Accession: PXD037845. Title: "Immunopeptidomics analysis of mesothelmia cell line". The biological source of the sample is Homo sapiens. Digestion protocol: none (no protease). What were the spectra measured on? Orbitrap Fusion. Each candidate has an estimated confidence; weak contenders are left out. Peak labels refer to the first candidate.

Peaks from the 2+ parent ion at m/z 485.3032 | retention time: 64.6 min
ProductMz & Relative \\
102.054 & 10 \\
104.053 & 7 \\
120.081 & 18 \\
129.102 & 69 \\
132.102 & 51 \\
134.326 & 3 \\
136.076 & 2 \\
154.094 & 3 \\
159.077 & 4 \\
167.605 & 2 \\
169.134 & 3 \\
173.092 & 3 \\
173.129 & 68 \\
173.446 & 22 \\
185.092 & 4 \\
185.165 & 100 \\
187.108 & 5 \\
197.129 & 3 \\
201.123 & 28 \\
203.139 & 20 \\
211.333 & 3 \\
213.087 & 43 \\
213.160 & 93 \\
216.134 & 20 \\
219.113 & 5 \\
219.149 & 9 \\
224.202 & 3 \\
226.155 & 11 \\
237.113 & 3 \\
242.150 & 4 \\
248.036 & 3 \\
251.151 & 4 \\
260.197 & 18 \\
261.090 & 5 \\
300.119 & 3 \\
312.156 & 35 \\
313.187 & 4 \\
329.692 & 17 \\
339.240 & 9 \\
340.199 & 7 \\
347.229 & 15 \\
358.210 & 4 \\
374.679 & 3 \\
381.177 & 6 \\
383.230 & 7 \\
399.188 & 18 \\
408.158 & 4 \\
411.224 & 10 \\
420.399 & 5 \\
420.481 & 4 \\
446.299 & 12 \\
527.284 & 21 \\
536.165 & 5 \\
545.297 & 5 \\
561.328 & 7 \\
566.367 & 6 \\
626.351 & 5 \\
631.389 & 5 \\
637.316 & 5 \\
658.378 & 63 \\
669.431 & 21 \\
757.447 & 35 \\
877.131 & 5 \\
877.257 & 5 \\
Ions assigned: y1+ (132.102), y2+ (260.197), y3+ (347.229), y4+ (446.299), y5+ (561.328), y6+ (658.378), y6++ (329.692), y7+ (757.447), b2+ (213.160), a2+ (185.165), int(VP-CO) (169.134), int(PD-CO) (185.092), int(VS) (187.108), int(VP) (197.129), int(PD) (213.087), int(SK) (216.134), int(VPD) (312.156), int(PDVS) (399.188), int(VVPD) (411.224), int(PDVSK) (527.284)
Putative peptide: IVVPDVSKL [confident]
Elemental formula: C45H80N10O13 | Theoretical neutral mass: 968.5906 Da | Error: +1.3 ppm | Matched intensity: 58% | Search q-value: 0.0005 | Protein match: DNA replication licensing factor MCM6 (MCM6, Q14566) | Protein's organism: Homo sapiens | Neutral mass: 968.592 Da | Stretches of unproven order: I1-V2